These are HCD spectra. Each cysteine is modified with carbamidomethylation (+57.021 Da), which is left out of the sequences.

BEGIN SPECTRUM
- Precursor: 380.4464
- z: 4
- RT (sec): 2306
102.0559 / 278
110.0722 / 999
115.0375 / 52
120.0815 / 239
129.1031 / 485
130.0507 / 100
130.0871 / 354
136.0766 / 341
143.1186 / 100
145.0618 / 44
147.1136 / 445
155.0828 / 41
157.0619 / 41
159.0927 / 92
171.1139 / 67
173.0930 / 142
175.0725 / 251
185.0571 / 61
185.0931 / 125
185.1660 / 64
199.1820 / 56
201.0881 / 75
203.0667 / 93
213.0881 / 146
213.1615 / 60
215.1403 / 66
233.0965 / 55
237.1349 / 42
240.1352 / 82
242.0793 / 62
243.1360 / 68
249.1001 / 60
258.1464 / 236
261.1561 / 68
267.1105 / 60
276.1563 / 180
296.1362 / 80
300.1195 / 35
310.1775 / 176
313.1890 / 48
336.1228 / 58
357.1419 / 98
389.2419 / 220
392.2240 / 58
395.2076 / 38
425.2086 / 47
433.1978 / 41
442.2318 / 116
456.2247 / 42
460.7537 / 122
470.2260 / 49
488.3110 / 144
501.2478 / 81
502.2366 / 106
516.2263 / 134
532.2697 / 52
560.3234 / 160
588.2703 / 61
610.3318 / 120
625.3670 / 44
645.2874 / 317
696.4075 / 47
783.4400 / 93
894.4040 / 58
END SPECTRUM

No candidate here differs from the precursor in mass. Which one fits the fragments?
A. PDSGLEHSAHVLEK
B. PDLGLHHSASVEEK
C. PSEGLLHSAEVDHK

A: PDSGLEHSAHVLEK. b and y ion matches: 16 for A, 3 for B and 2 for C.

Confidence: 0.99
Peak assignments:
m/z 102.0559: immonium E
m/z 110.0722: immonium H
m/z 129.1031: y1-H2O
m/z 130.0871: y1-NH3
m/z 143.1186: int GL-CO
m/z 145.0618: int SG
m/z 147.1136: y1
m/z 171.1139: int GL
m/z 175.0725: int DS-CO
m/z 185.0571: int DS-H2O
m/z 185.0931: a2
m/z 185.1660: int VL-CO
m/z 203.0667: int DS
m/z 213.0881: b2
m/z 213.1615: int VL
m/z 215.1403: int LE-CO
m/z 237.1349: int HV
m/z 243.1360: int LE
m/z 249.1001: int EH-H2O
m/z 258.1464: y2-H2O
m/z 267.1105: int EH
m/z 276.1563: y2
m/z 296.1362: int HSA
m/z 300.1195: b3
m/z 313.1890: y5++
m/z 357.1419: b4
m/z 389.2419: y3
m/z 392.2240: y7++
m/z 395.2076: int SAHV
m/z 433.1978: int HSAH
m/z 442.2318: a5
m/z 460.7537: y8++
m/z 470.2260: b5
m/z 488.3110: y4
m/z 610.3318: y11++
m/z 625.3670: y5
m/z 696.4075: y6
m/z 783.4400: y7
m/z 894.4040: b9